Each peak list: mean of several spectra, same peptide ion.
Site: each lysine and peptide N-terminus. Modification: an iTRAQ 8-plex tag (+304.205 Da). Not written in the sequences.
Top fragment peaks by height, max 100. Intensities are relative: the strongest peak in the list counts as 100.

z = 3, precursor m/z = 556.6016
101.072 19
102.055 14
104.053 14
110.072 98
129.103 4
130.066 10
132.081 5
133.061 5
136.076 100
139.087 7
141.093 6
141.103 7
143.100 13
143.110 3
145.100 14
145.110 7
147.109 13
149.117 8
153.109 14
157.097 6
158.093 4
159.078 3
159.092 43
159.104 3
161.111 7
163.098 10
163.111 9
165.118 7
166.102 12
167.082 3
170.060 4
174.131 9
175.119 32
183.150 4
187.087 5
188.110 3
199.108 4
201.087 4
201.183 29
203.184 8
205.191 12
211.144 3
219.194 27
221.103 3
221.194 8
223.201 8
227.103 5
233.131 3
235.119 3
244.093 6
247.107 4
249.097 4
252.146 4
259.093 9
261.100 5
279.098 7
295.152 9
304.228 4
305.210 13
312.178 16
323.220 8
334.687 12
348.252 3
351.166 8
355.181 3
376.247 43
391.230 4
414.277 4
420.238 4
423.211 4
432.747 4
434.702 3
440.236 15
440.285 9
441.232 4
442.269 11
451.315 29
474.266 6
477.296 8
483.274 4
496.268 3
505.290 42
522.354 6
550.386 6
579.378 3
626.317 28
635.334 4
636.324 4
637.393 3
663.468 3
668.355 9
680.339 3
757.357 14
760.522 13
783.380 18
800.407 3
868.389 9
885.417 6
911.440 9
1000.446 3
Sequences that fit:
* AEYDQMWQHR: near certain, 99%
PTMs: only the fixed ones
Chemical formula: C66[13C]7H106N21[15N]O21S
Explained intensity: 54%
Cleavages seen: 9 of 9
Protein match: Curved DNA-binding protein (cbpA, P36659)
Location: 63-72
What each peak is: imm(Q) (101.072), imm(E) (102.055), imm(M) (104.053), imm(H) (110.072), imm(Y) (136.076), y1-NH3 (158.093), imm(W) (159.092), y1 (175.119), internal DQ (244.093), internal YD (279.098), y2-NH3 (295.152), intact tag (305.210), y2 (312.178), a1 (348.252), b1 (376.247), y3-NH3 (423.211), y6-NH3²⁺ (434.702), y3 (440.236), y3 M+1 (441.232), a2 (477.296), b2 (505.290), y4 (626.317), b3 (668.355), y5 (757.357), b4 (783.380), y6-NH3 (868.389), y6 (885.417), b5 (911.440), y7 (1000.446)

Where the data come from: Organism(s): Escherichia coli. Note that fragmentation was by HCD.